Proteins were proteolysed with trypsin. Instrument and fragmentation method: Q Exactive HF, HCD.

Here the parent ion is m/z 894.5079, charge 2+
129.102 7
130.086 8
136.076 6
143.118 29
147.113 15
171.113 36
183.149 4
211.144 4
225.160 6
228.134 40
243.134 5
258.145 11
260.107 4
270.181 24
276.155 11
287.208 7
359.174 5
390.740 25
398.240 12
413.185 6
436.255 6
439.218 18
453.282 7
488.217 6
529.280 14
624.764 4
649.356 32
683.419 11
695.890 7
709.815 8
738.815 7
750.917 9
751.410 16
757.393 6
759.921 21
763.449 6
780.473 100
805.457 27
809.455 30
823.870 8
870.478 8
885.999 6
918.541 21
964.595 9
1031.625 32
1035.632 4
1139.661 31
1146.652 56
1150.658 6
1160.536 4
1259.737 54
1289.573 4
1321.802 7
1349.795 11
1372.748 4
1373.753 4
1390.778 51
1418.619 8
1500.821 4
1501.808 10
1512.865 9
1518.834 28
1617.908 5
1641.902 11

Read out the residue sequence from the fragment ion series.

The precursor at m/z 894.5079 with charge 2+ has a neutral mass of 1787.001 Da.

y ladder, read from the C-terminal end, beginning with water plus a proton (19.018):
y1 147.113: +128.095 = K
y2 276.155: +129.042 = E
y3 439.218: +163.063 = Y
y5 649.356: +210.138 = perhaps L/I + P (order unknown)
y6 805.457: +156.101 = R
y7 918.541: +113.084 = L/I
y8 1031.625: +113.084 = L/I
y9 1146.652: +115.027 = D
y10 1259.737: +113.085 = L/I
y11 1390.778: +131.041 = M
y12 1518.834: +128.056 = Q
y13 1617.908: +99.074 = V
The last y ion falls 170.10 short of MH+, which corresponds to perhaps A + V, or G + L/I (order unknown)

b series, N-terminal end first, starting from the mass of a proton (1.007):
b2 171.113: +170.106 = perhaps A + V, or G + L/I (order unknown)
b3 270.181: +99.068 = V
b4 398.240: +128.059 = Q
b5 529.280: +131.040 = M
b7 757.393: +228.113 = perhaps D + L/I, or E + V, or M + P (order unknown)
b8 870.478: +113.085 = L/I
b10 1139.661: +269.183 = perhaps L/I + R (order unknown)
b12 1349.795: +210.134 = perhaps L/I + P (order unknown)
b13 1512.865: +163.070 = Y
b14 1641.902: +129.037 = E
From the last b ion up to MH+ less water: 128.10 = K

Together the steps give {170.106}VQMLDLLR{210.134}YEK, with each open stretch written as its mass. Any L could be I.

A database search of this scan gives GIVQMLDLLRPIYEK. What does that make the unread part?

GI accounts for the 170.106 gap (calc. 170.106).
PI accounts for the 210.134 gap (calc. 210.137).
The whole peptide comes to 1787.002 Da, against 1787.001 measured.

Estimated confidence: high, 99%
Annotated peaks:
mz,ion
147.113,y_1 +K
276.155,y_2 +E
439.218,y_3 +Y
649.356,y_5 +PI
805.457,y_6 +R
918.541,y_7 +L
1031.625,y_8 +L
1146.652,y_9 +D
1259.737,y_10 +L
1390.778,y_11 +M
695.890,y_11++
1518.834,y_12 +Q
759.921,y_12++
1617.908,y_13 +V
809.455,y_13++
171.113,b_2 +GI
270.181,b_3 +V
398.240,b_4 +Q
529.280,b_5 +M
757.393,b_7 +LD
870.478,b_8 +L
1139.661,b_10 +LR
1349.795,b_12 +PI
1512.865,b_13 +Y
1641.902,b_14 +E
129.102,y_1-H2O
130.086,y_1-NH3
258.145,y_2-H2O
1373.753,y_11-NH3
1500.821,y_12-H2O
1501.808,y_12-NH3
750.917,y_12-H2O++
751.410,y_12-NH3++
143.118,a_2
1321.802,a_12
885.999,precursor-NH3++
183.149,int PI-CO
211.144,int PI
228.134,int VQ
260.107,int QM
359.174,int VQM
488.217,int QMLD
136.076,Y immonium